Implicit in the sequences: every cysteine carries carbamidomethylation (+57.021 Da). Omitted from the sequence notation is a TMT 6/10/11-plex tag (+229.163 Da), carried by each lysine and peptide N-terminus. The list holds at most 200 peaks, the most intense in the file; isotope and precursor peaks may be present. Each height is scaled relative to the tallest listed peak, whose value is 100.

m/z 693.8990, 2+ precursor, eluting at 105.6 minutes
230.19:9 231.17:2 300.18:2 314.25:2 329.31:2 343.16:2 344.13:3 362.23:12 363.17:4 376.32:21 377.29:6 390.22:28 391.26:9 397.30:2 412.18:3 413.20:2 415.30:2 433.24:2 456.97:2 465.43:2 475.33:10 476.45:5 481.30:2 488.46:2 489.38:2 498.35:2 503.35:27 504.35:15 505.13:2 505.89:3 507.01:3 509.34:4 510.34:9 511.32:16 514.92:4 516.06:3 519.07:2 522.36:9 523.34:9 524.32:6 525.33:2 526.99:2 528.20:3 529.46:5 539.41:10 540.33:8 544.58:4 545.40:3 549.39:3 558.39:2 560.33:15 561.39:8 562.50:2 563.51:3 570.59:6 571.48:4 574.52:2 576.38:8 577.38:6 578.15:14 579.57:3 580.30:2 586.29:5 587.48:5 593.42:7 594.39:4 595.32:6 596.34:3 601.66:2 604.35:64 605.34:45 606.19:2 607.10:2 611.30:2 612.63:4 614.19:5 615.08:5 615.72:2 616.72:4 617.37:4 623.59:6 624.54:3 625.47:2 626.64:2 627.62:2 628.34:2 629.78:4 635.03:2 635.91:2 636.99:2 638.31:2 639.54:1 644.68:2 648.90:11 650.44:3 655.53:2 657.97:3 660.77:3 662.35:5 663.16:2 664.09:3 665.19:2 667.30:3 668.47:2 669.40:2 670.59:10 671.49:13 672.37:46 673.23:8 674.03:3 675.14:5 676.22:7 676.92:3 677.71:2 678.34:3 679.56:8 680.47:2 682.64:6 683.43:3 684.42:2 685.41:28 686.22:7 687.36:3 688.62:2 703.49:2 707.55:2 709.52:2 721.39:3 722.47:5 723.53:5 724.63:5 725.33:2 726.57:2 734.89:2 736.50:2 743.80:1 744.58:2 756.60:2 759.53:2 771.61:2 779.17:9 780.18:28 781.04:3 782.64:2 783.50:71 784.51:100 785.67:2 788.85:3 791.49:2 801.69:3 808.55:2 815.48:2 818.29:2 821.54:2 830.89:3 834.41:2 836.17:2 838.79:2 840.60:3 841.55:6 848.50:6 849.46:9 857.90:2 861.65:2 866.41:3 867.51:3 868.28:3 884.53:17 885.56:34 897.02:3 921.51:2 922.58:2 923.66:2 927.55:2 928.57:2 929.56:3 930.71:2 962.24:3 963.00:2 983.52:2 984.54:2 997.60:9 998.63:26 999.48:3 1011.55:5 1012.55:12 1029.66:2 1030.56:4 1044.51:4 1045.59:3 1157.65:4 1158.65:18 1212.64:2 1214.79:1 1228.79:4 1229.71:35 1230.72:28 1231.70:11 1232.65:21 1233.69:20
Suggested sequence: CLTPFYK
Reliability: secure, 99%
PTMs: only the fixed ones | Molecular formula: C60[13C]8H105N11[15N]2O15S | Monoisotopic mass: 1385.7783 Da | Precursor error: +3.7 ppm | Cleavages seen: 5 of 6 | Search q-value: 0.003 | Source protein: ATP-dependent DNA helicase Q5 (RECQL5, O94762) | Protein's organism: Homo sapiens | Precursor neutral mass: 1385.783 Da
Annotation:
ion	m/z
y4	783.50
b3	604.35
b1	390.22
b2	503.35
y1	376.32
y5	884.53
a1	362.23
y2	539.41
a2	475.33
y6	997.60
b1 13C	391.26
y2-NH3	522.36
a3	576.38
b5	848.50
y1 13C	377.29
b6	1011.55
y5-NH3	867.51

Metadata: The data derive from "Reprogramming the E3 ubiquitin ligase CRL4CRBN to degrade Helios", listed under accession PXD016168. The sample originates from Homo sapiens. Conditions of this sample: run type: fraction series; strain: Jurkat; material: cells; health: T-cell acute lymphoblastic leukemia cell line; time: 4 hours; tmt channels: vehicle (DMSO) x3, ALV1 1 µM, ALV2 1 µM; fraction: 9. Digestion was done with trypsin. Mass spectrometer: Orbitrap Fusion Lumos. Fragmentation method: CID. Fragment masses are of low resolution, good to about 0.5 m/z.